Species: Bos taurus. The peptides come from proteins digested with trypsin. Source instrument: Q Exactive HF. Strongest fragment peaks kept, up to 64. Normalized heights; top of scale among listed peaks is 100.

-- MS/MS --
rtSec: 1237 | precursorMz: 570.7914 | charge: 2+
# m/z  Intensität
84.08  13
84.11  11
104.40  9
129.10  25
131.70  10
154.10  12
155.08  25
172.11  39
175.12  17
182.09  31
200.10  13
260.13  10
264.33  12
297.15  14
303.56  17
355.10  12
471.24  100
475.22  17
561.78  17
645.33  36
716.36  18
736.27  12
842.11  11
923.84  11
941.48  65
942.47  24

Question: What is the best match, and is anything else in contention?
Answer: QAPGAAGLGQDR
Match confidence: 99%

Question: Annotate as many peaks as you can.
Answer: y1 at 175.12, y4 at 475.22, y6 at 645.33, y7 at 716.36, y10 at 941.48, y10(2+) at 471.24, b2 at 200.10, b3 at 297.15, b2-H2O at 182.09, a2 at 172.11, precursor-H2O(2+) at 561.78, int(PG) at 155.08

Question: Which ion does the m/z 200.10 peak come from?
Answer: m/z 200.10: b2, the first 2 residues (QA), charge 1+.

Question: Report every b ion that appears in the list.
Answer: b2 and b3.